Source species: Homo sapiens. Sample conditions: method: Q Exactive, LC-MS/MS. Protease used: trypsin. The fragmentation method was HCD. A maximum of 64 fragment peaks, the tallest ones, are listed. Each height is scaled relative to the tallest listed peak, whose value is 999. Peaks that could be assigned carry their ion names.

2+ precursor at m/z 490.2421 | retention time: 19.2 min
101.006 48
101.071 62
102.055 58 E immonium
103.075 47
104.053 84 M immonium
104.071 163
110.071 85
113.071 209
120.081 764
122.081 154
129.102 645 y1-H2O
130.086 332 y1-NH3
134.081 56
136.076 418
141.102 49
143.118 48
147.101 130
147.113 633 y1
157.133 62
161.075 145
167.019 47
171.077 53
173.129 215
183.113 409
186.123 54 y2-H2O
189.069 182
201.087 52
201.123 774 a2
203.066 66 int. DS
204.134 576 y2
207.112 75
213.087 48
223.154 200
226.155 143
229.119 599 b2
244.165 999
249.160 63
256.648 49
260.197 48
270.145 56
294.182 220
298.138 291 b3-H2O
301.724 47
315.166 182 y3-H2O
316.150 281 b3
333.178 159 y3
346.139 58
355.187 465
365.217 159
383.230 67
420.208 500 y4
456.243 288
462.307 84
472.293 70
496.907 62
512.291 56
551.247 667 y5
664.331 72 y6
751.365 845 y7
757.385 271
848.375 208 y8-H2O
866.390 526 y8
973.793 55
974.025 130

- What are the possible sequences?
  LDSLMSEGK (secure, 99%)

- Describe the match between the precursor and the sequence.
  The calculated m/z equals 490.2419; accordingly, the error equals +0.5 ppm.